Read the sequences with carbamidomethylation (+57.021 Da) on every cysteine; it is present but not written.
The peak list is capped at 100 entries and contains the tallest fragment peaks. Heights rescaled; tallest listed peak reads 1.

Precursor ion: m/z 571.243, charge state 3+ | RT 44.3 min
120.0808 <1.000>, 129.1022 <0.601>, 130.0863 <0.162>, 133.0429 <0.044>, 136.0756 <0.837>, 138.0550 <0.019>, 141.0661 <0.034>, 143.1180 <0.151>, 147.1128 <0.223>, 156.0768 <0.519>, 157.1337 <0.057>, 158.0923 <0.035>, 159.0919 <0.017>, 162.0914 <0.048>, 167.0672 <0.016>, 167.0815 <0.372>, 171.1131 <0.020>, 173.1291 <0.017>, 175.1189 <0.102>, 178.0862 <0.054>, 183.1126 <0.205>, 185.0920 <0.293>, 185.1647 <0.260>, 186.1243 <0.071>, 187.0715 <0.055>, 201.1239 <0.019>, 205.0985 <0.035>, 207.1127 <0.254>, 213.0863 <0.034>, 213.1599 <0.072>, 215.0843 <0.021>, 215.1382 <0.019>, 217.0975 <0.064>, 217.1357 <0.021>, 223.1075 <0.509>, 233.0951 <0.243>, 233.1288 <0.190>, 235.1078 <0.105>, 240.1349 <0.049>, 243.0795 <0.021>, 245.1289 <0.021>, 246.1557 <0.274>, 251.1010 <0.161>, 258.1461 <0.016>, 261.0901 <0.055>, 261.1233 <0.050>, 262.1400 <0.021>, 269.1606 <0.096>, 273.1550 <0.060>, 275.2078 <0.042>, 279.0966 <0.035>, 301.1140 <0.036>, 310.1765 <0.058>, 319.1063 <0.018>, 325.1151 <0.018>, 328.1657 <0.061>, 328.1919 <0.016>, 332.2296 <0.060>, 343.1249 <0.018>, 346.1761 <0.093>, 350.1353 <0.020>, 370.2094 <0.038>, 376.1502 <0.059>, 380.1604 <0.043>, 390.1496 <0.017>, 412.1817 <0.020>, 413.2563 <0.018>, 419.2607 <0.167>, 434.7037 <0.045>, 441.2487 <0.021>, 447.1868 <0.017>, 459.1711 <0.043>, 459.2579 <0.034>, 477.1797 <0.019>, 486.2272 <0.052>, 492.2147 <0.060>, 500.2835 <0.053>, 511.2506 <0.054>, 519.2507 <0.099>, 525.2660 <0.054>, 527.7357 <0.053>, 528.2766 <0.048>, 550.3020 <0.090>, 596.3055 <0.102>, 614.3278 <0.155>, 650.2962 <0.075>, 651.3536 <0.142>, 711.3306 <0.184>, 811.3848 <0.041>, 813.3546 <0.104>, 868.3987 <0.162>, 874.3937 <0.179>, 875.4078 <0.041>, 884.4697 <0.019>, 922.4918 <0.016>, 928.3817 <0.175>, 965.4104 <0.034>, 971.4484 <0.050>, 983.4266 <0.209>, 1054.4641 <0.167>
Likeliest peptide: EMFSYADGCTMSGKK, 0.99
Mods: only the fixed ones
Chemical formula: C71H110N18O25S3
Intensity explained: 42%
Bond coverage: 11 of 14
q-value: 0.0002
Identified fragments: 120.08 immonium F, 129.10 y1-H2O, 130.09 y1-NH3, 133.04 immonium C(cam), 136.08 immonium Y, 147.11 y1, 233.10 a2, 243.08 b2-H2O, 261.09 b2, 273.16 int SGK, 275.21 y2, 319.11 int GCT, 332.23 y3, 350.14 int YAD, 380.16 a3, 390.15 b3-H2O, 419.26 y4, 434.70 y8(2+), 477.18 b4-H2O, 492.21 y9(2+), 527.74 y10(2+), 550.30 y5, 651.35 y6, 811.38 y7, 868.40 y8, 965.41 y9-H2O, 983.43 y9, 1054.46 y10
Probable co-eluting peptide: GLPYDASQYK (2+), giving 171.11 b2, 310.18 y2, 525.27 y4, 596.31 y5, 711.33 y6, 874.39 y7, 971.45 y8

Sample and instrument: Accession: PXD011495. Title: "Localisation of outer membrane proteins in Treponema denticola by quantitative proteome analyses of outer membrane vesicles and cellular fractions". The material is from Treponema denticola ATCC 35405. Sample conditions: strain: ATCC 35405. Peptides were produced with trypsin as the protease. Which instrument? Q Exactive.